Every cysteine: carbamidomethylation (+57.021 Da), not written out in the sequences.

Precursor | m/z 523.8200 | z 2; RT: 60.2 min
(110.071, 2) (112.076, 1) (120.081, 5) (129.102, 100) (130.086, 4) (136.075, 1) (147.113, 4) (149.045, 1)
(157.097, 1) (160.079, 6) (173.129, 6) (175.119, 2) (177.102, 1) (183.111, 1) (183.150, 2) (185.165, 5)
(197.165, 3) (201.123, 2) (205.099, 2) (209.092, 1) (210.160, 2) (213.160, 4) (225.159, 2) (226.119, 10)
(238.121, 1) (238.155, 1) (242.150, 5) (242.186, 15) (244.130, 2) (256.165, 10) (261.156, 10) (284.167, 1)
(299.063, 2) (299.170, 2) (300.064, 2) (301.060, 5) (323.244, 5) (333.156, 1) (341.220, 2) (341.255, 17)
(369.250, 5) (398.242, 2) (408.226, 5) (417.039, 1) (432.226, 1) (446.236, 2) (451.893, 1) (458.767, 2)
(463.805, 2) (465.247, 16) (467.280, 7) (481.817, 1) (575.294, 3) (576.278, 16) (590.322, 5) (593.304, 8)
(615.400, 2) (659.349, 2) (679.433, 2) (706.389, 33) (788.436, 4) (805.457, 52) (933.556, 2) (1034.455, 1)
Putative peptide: IKVLQGFNK (prob. 99%)
Elemental formula: C49H83N13O12; Calculated mass: 1045.6284 Da; Intensity explained: 79%; Bond coverage: 8 of 8
Fragment matches:
147.11 y1
261.16 y2
408.23 y3
465.25 y4
593.30 y5
706.39 y6
805.46 y7
933.56 y8
467.28 y8(2+)
242.19 b2
341.26 b3
129.10 y1-18
130.09 y1-17
244.13 y2-17
576.28 y5-17
788.44 y7-17
458.77 y8-17(2+)
225.16 b2-17
323.24 b3-18
177.10 int GF-28
185.17 int VL-28
205.10 int GF
213.16 int VL
242.15 int LQ
299.17 int LQG
333.16 int QGF
341.22 int VLQ
398.24 int VLQG
120.08 F immonium

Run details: Source species: Homo sapiens. Which fragmentation method? HCD.